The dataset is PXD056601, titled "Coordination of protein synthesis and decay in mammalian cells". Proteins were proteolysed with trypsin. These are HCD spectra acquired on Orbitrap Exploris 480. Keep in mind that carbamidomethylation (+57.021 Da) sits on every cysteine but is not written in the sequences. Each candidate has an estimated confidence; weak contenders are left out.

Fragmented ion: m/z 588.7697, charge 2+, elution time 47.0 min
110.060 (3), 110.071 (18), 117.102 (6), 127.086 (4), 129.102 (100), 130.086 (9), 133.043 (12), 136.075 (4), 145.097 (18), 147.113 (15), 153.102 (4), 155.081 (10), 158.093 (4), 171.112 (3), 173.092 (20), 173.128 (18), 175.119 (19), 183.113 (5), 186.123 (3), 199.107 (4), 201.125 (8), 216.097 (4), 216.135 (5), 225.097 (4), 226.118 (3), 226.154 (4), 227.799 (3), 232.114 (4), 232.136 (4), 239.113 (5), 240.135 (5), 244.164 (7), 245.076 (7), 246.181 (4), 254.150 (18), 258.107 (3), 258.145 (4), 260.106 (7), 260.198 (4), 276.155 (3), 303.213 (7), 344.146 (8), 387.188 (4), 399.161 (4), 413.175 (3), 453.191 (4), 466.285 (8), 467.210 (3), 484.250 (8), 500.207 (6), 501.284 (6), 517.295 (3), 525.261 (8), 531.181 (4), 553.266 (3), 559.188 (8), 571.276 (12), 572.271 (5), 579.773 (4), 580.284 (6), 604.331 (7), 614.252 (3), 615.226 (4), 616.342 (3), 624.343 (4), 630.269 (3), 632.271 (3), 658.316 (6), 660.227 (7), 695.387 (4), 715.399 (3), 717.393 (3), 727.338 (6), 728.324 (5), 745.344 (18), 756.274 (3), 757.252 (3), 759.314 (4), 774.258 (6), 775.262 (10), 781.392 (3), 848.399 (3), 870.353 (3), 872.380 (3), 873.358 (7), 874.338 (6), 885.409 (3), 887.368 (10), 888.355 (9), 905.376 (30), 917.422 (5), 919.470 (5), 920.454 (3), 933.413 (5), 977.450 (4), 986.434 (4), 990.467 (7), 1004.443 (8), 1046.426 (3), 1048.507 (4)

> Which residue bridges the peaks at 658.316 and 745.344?
gap=87.028; residue=serine (S); residue mass=87.032

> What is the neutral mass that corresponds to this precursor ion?
Neutral mass = 2 × (m/z − 1.00728) = 1175.525 Da.

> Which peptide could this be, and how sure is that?
ATVCSSSHTNI
Confidence: 0.99

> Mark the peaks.
484.250 (y4), 571.276 (y5), 658.316 (y6), 745.344 (y7), 905.376 (y8), 453.191 (y8²⁺), 1004.443 (y9), 173.092 (b2), 553.266 (y5-H2O), 727.338 (y7-H2O), 728.324 (y7-NH3), 887.368 (y8-H2O), 888.355 (y8-NH3), 986.434 (y9-H2O), 155.081 (b2-H2O), 254.150 (b3-H2O), 145.097 (a2), 244.164 (a3), 399.161 (int(SSSH)), 413.175 (int(SSHT)), 110.071 (Imm-H), 133.043 (Imm-C(cam))

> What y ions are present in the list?
y4, y5, y6, y7, y8 and y9.

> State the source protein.
Melanoma-associated antigen B18 (Mageb18, Q8BQR7), residues 317 to 327.

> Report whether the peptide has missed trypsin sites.
Count: 0.